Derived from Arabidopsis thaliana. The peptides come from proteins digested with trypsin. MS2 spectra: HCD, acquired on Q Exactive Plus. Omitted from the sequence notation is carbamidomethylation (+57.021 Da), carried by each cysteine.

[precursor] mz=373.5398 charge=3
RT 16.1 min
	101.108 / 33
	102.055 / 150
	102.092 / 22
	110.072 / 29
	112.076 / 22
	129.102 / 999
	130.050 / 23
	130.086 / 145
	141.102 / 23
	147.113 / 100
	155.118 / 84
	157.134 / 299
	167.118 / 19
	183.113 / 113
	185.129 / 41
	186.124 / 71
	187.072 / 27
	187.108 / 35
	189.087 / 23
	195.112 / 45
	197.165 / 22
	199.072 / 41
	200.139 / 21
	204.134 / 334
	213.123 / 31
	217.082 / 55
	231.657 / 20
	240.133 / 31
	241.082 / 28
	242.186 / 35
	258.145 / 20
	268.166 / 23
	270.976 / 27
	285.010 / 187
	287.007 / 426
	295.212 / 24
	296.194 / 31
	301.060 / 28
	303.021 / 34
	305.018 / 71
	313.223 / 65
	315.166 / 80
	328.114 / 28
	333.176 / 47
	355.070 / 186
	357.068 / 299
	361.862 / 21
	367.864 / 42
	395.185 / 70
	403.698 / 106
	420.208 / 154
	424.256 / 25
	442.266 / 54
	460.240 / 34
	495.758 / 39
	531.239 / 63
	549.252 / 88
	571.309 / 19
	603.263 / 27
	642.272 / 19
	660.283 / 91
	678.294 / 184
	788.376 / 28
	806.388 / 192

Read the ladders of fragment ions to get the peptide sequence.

The 3+ precursor ion, m/z 373.5398, has neutral mass 1117.598 Da.

y series, C-terminal end first, starting from the mass of water plus a proton (19.018):
y1 147.113: +128.095 = K
y2 204.134: +57.021 = G
y3 333.176: +129.042 = E
y4 420.208: +87.032 = S
y5 549.252: +129.044 = E
y6 678.294: +129.042 = E
y7 806.388: +128.094 = K
Step from the last y ion to MH+: 312.22 = perhaps R + R

b ladder from the N-terminus, baseline proton = 1.007:
b2 200.139: +199.132 = a gap that may be A + K (this step gives no order)
b3 313.223: +113.084 = L/I

Reading, N- to C-terminus: <gap 199.132>LKEESEGK (unresolved stretches are given as masses). L stands for leucine or isoleucine, which have the same mass.

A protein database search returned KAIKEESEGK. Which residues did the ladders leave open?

The gap of 199.132 is KA, calculated 199.132.
Total: 1117.598 Da calculated, 1117.598 Da from the precursor.

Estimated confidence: 0.99
Assigned peaks:
129.102,y1-18
204.134,y2
806.388,y7
678.294,y6
420.208,y4
102.055,imm E
130.086,y1-17
183.113,b2-17
403.698,y7^2
147.113,y1
660.283,y6-18
549.252,y5
315.166,y3-18
186.124,y2-18
395.185,y7-17^2
313.223,b3
531.239,y5-18
442.266,int(AIKE)
333.176,y3
367.864,parent-17^3
495.758,y9^2
187.108,y2-17
460.240,y8^2
101.108,a1
296.194,b3-17
788.376,y7-18
295.212,b3-18
200.139,b2